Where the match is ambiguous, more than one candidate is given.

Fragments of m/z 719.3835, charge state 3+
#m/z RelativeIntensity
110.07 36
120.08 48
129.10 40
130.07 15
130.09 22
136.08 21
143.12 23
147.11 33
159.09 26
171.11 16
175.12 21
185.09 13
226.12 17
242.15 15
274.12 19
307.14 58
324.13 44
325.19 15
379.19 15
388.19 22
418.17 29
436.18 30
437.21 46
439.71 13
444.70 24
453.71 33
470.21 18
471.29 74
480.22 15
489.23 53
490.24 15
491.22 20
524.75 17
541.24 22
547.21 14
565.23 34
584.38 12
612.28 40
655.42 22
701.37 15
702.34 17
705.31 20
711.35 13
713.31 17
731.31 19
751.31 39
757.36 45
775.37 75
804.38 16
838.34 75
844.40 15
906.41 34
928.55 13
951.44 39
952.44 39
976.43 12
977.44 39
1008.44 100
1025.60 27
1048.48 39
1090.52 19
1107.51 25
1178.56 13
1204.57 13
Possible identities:
#1 IQDTGDTILSSPSSVALPQVK | 90%
Modified residues: none | Molecular formula: C93H158N24O34 | Calculated mass: 2155.1372 Da | Mass error: -4.0 ppm | Intensity explained: 16% | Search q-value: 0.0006 | Source protein: Glucocorticoid receptor (Nr3c1, P06537) | Residues: 274-294 | Measured neutral mass: 2155.129 Da | Order not shown by the fragments: I1-Q2, D3-T7, L9-S11, S13-V15, A16-L17, P18-V20
Annotated peaks: y1-H2O at 129.10 | y1-NH3 at 130.09 | y1 at 147.11 | b2 at 242.15 | y4 at 471.29 | y6 at 655.42 | b7-H2O at 713.31 | b7 at 731.31 | b8 at 844.40 | y9 at 928.55 | y10 at 1025.60
Apparently also in the isolation window: DAHLPPGSMAAVGLSWEEC[Carbamidomethyl]K, charge 3, m/z 719.00; its peaks: y2 at 307.14 | b3 at 324.13 | y3 at 436.18 | b4 at 437.21 | y4 at 565.23 | y5 at 751.31 | b8 at 775.37 | y6 at 838.34 | b9 at 906.41 | y8 at 1008.44 | b11 at 1048.48 | y9 at 1107.51 | b13 at 1204.57

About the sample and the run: The specimen is from Mus musculus. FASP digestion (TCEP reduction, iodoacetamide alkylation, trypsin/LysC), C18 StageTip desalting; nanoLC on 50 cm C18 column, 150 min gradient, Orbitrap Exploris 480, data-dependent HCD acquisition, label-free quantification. enzyme=trypsin. Fragmentation by HCD; spectra measured on Orbitrap Exploris 480.